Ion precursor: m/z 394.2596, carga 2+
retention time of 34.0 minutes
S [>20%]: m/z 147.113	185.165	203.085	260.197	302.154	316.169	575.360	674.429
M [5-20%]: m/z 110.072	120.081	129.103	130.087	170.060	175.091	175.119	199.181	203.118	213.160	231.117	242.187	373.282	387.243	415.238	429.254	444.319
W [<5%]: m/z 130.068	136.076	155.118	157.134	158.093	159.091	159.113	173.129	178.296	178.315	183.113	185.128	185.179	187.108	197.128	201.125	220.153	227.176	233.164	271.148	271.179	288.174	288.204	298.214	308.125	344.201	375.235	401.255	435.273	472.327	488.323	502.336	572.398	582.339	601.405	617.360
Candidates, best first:
1. LVMAIIK (0.98)
Modified residues: none; Formula: C37H70N8O8S; Precursor error: +1.2 ppm; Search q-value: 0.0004; Precursor neutral mass: 786.505 Da; Residues the ladder does not order: none
Identified fragments: 147.113 y_1; 260.197 y_2; 373.282 y_3; 444.319 y_4; 575.360 y_5; 674.429 y_6; 213.160 b_2; 344.201 b_3; 415.238 b_4; 129.103 y_1-H2O; 130.087 y_1-NH3; 242.187 y_2-H2O; 185.165 a_2; 387.243 a_4; 157.134 int(AI-CO); 175.091 int(MA-CO); 185.128 int(AI); 199.181 int(II-CO); 203.085 int(MA); 227.176 int(II); 231.117 int(VM); 298.214 int(AII); 302.154 int(VMA); 316.169 int(MAI); 429.254 int(MAII)

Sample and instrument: Digest: trypsin. Mass spectrometer Orbitrap Fusion Lumos, fragmentation HCD.